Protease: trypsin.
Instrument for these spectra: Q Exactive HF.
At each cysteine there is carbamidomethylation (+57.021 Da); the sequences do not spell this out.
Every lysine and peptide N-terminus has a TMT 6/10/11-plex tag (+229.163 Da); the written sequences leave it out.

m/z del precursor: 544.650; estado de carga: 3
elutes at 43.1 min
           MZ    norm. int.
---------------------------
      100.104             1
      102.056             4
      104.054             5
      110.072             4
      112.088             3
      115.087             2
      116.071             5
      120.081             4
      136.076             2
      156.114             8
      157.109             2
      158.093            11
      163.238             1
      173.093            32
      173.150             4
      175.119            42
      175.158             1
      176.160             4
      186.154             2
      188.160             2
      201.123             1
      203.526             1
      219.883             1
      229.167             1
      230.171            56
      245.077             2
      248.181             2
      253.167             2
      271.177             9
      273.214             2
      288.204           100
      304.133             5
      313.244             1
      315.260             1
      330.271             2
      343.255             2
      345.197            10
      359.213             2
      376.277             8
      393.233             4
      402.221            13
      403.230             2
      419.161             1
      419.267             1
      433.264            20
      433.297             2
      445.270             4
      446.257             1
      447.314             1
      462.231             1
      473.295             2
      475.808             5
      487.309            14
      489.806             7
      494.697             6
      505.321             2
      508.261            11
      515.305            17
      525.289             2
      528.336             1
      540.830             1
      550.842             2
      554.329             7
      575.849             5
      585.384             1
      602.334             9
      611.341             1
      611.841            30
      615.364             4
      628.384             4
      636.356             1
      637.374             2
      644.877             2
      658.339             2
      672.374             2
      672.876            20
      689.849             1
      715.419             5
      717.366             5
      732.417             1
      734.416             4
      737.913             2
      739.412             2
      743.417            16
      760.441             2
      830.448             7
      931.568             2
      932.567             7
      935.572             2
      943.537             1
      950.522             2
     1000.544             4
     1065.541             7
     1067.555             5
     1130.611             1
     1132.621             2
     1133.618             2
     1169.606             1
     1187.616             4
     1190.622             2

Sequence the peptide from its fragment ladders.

With a charge of 3+, the precursor at m/z 544.650 amounts to 1630.928 Da as a neutral molecule.

We read the y series from the C-terminus, starting from water plus a proton (19.018):
y1 175.119: +156.101 = R
y2 288.204: +113.085 = L/I
y3 403.230: +115.026 = D
End of the y ladder to MH+: 1228.71 = a gap, left open

b series read N-terminus first; origin at a proton (1.007):
b1 345.197: +344.190 = D with the terminal +229.16
b2 402.221: +57.024 = G
b3 515.305: +113.084 = L/I
b4 628.384: +113.079 = L/I
b5 743.417: +115.033 = D

Given the precursor mass, the b ion at 743.417 and the y ion at 403.230 break bonds that are 486.30 apart: possibly E + K(+229.16) (order not shown)

Putting the steps together: DGLLD[gap 486.30]DLR. This is not a full sequence. L is written for L/I.

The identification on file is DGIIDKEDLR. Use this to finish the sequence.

K[TMT6plex]E accounts for the 486.30 gap (calc. 486.300).
Its calculated mass is 1630.930 Da, and the precursor gives 1630.928.

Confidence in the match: probable
Peaks accounted for:
175.12,y1
288.20,y2
403.23,y3
445.27,y5++
345.20,b1
402.22,b2
515.31,b3
628.38,b4
743.42,b5
550.84,b6++
615.36,b7++
672.88,b8++
157.11,y1-H2O
158.09,y1-NH3
271.18,y2-NH3
487.31,a3
715.42,a5
245.08,int. ED
473.30,int. DK
602.33,int. DKE
717.37,int. DKED
102.06,immonium E
112.09,immonium R-NH3
230.17,intact tag